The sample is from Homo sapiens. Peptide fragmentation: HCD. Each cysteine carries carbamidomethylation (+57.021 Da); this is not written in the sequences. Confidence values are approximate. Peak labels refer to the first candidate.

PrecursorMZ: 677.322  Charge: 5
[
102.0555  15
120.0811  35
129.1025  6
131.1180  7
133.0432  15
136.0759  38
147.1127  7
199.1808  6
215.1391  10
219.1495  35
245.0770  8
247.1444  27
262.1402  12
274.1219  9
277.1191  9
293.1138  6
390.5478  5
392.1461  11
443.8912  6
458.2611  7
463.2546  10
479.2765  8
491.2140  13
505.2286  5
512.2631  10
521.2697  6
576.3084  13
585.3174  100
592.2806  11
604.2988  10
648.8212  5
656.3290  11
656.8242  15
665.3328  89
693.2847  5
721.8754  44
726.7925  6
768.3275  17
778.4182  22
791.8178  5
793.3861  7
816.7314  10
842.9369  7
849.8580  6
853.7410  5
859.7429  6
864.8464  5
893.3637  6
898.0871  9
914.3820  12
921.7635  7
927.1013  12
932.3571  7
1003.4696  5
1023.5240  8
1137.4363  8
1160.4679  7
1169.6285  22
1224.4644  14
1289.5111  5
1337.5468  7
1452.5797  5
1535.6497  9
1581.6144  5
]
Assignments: {"imm. E": 102.0555, "imm. F": 120.0811, "y1-H2O": 129.1025, "imm. C(cam)": 133.0432, "imm. Y": 136.0759, "y1": 147.1127, "a2": 219.1495, "internal ED": 245.0770, "b2": 247.1444, "y2": 262.1402, "internal LC": 274.1219, "internal FE": 277.1191, "internal EY": 293.1138, "y10^3": 390.5478, "internal FED": 392.1461, "y11^3": 443.8912, "y4": 458.2611, "y8^2": 479.2765, "b4": 491.2140, "internal FEDL": 505.2286, "y10-H2O^2": 576.3084, "y10^2": 585.3174, "b5": 604.2988, "y11-H2O^2": 656.3290, "y11-NH3^2": 656.8242, "y11^2": 665.3328, "y12^2": 721.8754, "b13^2": 768.3275, "y13^2": 778.4182, "y20^3": 816.7314, "y14^2": 842.9369, "b14^2": 849.8580, "y21^3": 859.7429, "y22^3": 898.0871, "b15^2": 914.3820, "y23^3": 927.1013, "y10": 1169.6285, "b13": 1535.6497}
First choice: VFEDLSDEAERDEYELLCPDNTRKPVDK
Probability: 99%
Elemental formula: C144H224N38O54S; Theoretical neutral mass: 3381.5671 Da; Intensity explained: 79%; Bond coverage: 16 of 27; Source protein: Lactotransferrin (LTF, P02788); Location: 233-260; Precursor neutral mass: 3381.574 Da